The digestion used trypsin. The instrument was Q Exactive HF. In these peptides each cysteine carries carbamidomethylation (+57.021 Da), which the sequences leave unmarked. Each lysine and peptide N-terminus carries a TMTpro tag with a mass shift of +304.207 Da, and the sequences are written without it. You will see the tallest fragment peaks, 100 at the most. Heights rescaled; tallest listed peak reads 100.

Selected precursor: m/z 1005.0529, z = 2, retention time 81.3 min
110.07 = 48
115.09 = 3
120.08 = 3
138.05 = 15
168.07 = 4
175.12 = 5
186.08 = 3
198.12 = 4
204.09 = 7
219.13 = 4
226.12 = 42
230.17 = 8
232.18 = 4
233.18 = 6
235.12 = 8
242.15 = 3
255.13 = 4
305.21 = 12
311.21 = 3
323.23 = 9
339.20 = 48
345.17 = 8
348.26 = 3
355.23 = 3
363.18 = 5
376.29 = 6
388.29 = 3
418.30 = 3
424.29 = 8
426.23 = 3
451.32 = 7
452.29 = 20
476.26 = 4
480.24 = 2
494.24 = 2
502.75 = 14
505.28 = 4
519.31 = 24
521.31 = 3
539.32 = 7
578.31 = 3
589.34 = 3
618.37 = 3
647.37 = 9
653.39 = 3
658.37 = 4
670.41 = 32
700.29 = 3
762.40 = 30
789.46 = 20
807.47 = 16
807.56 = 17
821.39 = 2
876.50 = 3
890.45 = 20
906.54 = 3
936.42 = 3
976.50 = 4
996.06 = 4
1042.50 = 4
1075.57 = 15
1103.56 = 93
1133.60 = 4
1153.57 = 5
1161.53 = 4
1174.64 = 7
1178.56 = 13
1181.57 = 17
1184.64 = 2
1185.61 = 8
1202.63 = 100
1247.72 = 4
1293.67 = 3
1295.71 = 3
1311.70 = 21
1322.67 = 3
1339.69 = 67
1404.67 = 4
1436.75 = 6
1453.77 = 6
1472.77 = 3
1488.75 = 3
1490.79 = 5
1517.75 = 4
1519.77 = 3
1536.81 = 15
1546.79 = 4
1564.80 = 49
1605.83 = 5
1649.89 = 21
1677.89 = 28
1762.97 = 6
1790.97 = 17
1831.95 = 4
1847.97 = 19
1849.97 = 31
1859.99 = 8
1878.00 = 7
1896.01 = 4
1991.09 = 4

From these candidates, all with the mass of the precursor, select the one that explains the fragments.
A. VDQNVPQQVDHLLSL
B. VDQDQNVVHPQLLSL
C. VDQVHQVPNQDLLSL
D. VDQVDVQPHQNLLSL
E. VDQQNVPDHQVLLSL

B
Matches among the b and y ions: 9 for A, 19 for B, 9 for C, 9 for D and 9 for E.

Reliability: 99%
Identified fragments: immonium H = 110.07, internal-PQ-28 = 198.12, y2 = 219.13, internal-PQ = 226.12, internal-HP = 235.12, internal-QL = 242.15, intact tag = 305.21, internal-PQL = 339.20, internal-QLL = 355.23, internal-HPQ = 363.18, a1 = 376.29, internal-PQLL = 452.29, internal-HPQL = 476.26, b2 = 519.31, internal-PQLLS = 539.32, b3 = 647.37, y6-17 = 653.39, y6 = 670.41, b4 = 762.40, y7-18 = 789.46, y7 = 807.47, b5 = 890.45, y8 = 906.54, precursor-18(2+) = 996.06, a7 = 1075.57, b7 = 1103.56, a8 = 1174.64, b8-17 = 1185.61, b8 = 1202.63, y11 = 1247.72, a9 = 1311.70, b9-17 = 1322.67, b9 = 1339.69, b10 = 1436.75, y13-18 = 1472.77, y13 = 1490.79, a11 = 1536.81, b11-18 = 1546.79, b11 = 1564.80, y14 = 1605.83, a12 = 1649.89, b12 = 1677.89, a13 = 1762.97, b13 = 1790.97, b14-18 = 1859.99, b14 = 1878.00